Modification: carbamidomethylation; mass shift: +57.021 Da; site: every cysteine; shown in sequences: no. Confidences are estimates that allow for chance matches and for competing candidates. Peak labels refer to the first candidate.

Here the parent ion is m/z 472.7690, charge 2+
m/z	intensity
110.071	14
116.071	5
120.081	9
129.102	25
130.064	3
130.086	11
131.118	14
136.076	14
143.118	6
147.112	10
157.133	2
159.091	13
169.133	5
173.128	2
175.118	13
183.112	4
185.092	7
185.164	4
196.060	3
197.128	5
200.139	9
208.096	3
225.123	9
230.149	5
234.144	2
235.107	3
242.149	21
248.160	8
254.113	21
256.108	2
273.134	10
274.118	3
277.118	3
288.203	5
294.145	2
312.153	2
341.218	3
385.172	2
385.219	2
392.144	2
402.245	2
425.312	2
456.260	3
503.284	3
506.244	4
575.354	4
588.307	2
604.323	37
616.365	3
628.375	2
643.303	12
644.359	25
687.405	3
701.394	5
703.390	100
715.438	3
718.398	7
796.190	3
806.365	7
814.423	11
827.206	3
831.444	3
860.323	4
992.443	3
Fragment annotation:
  175.118 y1
  225.123 b2-NH3
  242.149 b2
  288.203 y2
  341.218 b3
  385.219 y3-NH3
  402.245 y3
  456.260 y4-NH3
  604.323 y5
  703.390 y6
  814.423 y7-NH3
  831.444 y7
Possible sequences:
- LQVMANIR (confidence 0.99)
Modifications: none
Chemical formula: C40H73N13O11S
Theoretical neutral mass: 943.5273 Da
Mass error: -4.1 ppm
Explained intensity: 39%
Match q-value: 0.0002
Source protein: Lysine--tRNA ligase (A0A3Q0KK01)
Protein positions: 114-121
Organism: Schistosoma mansoni
Residues whose order the peaks leave open: M4-A5
Probably mixed in: NPVDWYHEETK, charge 3, m/z 473.22; its peaks: y1 147.112, y2 248.160, y4 506.244, y5 643.303, y6 806.365, y7 992.443

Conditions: Species of origin: Schistosoma mansoni. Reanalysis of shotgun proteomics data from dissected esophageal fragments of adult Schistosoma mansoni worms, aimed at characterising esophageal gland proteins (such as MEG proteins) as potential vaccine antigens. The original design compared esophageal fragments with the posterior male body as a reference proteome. Conditions of this sample: material: esophageal fragment of adult worm; time: adult, 45 days after mouse infection. For digestion, trypsin was used. The peptides were measured on Q Exactive HF.